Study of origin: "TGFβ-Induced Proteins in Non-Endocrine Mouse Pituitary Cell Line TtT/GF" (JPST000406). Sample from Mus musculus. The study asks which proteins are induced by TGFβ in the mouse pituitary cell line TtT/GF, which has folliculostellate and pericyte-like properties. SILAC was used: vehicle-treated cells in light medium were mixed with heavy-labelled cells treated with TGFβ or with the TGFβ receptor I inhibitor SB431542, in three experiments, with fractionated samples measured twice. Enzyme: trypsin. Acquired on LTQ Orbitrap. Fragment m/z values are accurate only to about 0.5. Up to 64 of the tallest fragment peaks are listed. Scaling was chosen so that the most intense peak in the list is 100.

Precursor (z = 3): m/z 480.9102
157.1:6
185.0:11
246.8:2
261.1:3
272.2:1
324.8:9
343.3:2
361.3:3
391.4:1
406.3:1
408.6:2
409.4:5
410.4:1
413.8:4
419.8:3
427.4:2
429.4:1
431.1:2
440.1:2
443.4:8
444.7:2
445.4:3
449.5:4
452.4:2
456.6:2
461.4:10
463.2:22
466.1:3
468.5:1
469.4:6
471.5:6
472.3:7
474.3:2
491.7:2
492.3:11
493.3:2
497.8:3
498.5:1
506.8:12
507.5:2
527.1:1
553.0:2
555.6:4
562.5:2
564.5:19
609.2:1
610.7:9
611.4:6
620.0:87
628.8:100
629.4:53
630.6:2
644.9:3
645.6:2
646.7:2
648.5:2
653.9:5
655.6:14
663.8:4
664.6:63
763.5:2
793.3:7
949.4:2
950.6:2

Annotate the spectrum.
y3+ +AHK(+6)	361.3
y4+ +M	492.3
y6+ +GV	648.5
y6++	324.8
y9++ +DK(+6)D	506.8
y10++ +D	564.5
y11++ +E	628.8
y12++ +A	664.6
b2+ +LA	185.0
b7+	793.3
b9+ +GV	949.4
b12++ +MAH	644.9
y4-H2O+	474.3
y11-H2O++	620.0
y12-H2O++	655.6
a2+	157.1
y4+ isotope	493.3
b9+ isotope	950.6

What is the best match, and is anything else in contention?
LAEDDK(+6)DGVMAHK(+6)
How sure: 99%

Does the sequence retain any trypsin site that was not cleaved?
There are none.

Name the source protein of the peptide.
Ubiquitin carboxyl-terminal hydrolase 9X (Usp9x, P70398), residues 494 to 506; number of other genes with the same peptide: 1.